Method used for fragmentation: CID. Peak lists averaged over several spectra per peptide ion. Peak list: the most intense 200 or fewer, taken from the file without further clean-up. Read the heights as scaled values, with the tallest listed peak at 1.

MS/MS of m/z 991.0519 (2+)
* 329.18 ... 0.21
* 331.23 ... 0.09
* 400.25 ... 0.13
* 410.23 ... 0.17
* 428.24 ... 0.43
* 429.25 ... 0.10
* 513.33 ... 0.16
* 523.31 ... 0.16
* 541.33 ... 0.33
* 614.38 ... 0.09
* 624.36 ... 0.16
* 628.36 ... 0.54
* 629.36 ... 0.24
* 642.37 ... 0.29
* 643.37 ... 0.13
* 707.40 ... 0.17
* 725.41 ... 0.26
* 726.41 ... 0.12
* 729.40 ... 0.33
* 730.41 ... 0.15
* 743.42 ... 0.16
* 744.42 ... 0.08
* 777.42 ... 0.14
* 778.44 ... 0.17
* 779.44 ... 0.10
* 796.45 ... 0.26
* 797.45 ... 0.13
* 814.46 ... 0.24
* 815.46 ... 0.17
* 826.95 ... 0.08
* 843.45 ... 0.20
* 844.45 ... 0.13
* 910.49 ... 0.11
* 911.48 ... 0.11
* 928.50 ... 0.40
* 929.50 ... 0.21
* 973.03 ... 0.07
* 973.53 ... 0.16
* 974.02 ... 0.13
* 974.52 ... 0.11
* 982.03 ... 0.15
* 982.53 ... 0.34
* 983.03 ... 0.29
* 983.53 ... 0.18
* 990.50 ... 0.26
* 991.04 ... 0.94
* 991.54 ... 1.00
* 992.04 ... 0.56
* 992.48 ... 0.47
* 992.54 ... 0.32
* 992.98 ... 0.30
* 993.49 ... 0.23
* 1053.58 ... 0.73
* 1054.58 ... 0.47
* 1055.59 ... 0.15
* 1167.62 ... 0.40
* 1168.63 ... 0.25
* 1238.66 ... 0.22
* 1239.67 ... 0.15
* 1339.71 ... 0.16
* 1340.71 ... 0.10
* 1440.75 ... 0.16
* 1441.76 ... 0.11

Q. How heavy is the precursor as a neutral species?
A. 1980.089 Da, from (m/z − 1.00728) × 2.

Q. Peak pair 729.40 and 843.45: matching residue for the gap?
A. Here the gap is 114.05, a match for asparagine (N) with its residue mass of 114.04.

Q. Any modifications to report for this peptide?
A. The answer is no.

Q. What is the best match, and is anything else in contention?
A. SLGAVLTTANPLNTPAEIAK (firm, 99%)

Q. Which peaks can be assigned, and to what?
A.
- y3, 331.23
- y6, 628.36
- y7, 729.40
- y8, 843.45
- y10, 1053.58
- y11, 1167.62
- y12, 1238.66
- y13, 1339.71
- y14, 1440.75
- y15++, 777.42
- y16++, 826.95
- b4, 329.18
- b5, 428.24
- b6, 541.33
- b7, 642.37
- b8, 743.42
- b9, 814.46
- b10, 928.50
- b5-H2O, 410.23
- b6-H2O, 523.31
- b7-H2O, 624.36
- b8-H2O, 725.41
- b9-H2O, 796.45
- b10-H2O, 910.49
- b10-NH3, 911.48
- a5, 400.25
- a6, 513.33
- a7, 614.38
- precursor-H2O++, 982.03
- precursor-NH3++, 982.53
- precursor++, 991.04
- b5 isotope, 429.25
- y6 isotope, 629.36
- b7 isotope, 643.37
- b8-H2O isotope, 726.41
- y7 isotope, 730.41
- b8 isotope, 744.42
- b9-H2O isotope, 797.45
- b9 isotope, 815.46
- y8 isotope, 844.45
- b10 isotope, 929.50
- precursor-NH3++ isotope, 983.03
- precursor-NH3++ 2nd isotope, 983.53
- precursor++ isotope, 991.54
- precursor++ 2nd isotope, 992.04
- precursor++ 3rd isotope, 992.54
- y10 isotope, 1054.58
- y10 2nd isotope, 1055.59
- y11 isotope, 1168.63
- y12 isotope, 1239.67
- y13 isotope, 1340.71
- y14 isotope, 1441.76

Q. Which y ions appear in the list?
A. y3, y6, y7, y8, y10, y11, y12, y13, y14, y15 and y16.

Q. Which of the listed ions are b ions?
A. b4, b5, b6, b7, b8, b9 and b10.